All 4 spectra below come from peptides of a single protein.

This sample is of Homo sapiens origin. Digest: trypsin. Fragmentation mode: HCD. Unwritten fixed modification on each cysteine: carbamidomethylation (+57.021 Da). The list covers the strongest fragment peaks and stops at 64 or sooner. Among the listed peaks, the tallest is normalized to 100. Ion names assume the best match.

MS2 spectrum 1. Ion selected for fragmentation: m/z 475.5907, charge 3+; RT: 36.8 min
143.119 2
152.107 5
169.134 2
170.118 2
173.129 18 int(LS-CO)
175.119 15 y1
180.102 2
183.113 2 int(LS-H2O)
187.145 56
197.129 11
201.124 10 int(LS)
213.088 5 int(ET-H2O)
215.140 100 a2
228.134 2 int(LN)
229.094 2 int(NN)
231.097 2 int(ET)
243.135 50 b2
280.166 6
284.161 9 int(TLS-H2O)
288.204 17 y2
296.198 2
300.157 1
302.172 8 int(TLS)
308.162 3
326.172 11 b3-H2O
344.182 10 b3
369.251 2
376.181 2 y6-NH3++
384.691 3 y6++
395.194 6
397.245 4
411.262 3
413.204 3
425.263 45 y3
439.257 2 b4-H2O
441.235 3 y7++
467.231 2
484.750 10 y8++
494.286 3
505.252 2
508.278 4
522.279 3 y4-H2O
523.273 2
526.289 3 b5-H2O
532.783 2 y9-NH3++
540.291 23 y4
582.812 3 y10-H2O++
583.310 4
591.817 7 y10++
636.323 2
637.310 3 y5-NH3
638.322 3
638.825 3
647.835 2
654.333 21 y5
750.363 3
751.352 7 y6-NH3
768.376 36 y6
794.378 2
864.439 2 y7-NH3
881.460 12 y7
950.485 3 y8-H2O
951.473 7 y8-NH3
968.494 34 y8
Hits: {"LETLSLNNN[+0.9840]HLR": "very high, 98%"}

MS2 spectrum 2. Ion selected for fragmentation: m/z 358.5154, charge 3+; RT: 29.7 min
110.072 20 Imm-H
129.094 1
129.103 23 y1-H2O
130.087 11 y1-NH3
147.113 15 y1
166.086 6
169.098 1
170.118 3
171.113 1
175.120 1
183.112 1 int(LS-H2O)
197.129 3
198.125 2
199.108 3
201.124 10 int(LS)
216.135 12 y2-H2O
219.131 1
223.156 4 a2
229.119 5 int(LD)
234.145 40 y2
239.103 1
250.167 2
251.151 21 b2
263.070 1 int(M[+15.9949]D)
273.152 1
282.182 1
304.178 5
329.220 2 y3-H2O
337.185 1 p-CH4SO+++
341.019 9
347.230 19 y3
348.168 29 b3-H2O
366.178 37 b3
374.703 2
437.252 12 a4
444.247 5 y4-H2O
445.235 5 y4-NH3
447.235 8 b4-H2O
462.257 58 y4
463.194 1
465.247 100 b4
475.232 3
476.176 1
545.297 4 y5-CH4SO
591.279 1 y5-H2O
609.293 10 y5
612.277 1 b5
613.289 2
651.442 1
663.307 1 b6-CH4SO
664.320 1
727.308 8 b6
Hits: {"HLDVM[+15.9949]DLSK": "very high, 99%"}

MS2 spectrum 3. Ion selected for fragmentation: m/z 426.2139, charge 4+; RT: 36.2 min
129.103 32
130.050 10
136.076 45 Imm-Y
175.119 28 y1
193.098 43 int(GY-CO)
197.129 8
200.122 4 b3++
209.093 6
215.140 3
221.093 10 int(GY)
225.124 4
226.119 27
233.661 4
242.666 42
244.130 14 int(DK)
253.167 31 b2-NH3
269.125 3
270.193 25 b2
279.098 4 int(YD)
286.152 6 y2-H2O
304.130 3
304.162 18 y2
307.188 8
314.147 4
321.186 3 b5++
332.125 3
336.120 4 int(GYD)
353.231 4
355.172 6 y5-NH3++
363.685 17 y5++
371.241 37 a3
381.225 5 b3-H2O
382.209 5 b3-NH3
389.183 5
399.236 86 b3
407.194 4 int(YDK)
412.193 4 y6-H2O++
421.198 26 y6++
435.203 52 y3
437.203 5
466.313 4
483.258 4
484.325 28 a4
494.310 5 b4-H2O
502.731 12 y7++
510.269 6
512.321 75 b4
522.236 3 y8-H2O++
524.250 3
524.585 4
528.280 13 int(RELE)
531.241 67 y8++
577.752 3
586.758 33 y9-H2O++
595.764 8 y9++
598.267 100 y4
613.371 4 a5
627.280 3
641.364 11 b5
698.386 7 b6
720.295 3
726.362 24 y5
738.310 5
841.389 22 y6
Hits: {"LRELEGYDKYMER": "very high, 99%"}

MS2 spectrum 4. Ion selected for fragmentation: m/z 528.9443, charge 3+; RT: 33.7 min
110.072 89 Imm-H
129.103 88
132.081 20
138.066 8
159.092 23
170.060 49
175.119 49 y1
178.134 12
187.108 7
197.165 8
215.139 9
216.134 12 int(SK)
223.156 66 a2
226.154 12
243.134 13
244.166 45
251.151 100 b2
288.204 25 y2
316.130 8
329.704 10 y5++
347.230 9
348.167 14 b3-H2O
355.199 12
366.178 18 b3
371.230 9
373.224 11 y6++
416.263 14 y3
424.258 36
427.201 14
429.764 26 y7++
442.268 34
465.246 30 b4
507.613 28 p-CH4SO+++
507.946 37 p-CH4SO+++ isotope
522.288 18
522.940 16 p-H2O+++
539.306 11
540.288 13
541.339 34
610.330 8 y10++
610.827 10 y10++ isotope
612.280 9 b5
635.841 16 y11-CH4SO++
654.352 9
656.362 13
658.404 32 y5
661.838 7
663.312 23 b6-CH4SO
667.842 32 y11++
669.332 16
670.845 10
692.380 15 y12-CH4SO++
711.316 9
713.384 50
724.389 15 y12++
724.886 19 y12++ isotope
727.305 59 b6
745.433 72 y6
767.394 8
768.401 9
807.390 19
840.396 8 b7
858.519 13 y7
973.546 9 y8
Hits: {"HLDVM[+15.9949]DLSKNQIR": "very high, 99%"}

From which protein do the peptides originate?
Leucine-rich repeat-containing protein 57 (LRRC57, Q8N9N7).

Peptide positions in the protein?
LETLSLNNNHLR (87-98), HLDVMDLSK (132-140), HLDVMDLSKNQIR (132-144), LRELEGYDKYMER (218-230).

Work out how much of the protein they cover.
Covered residues: 38/239 (16%).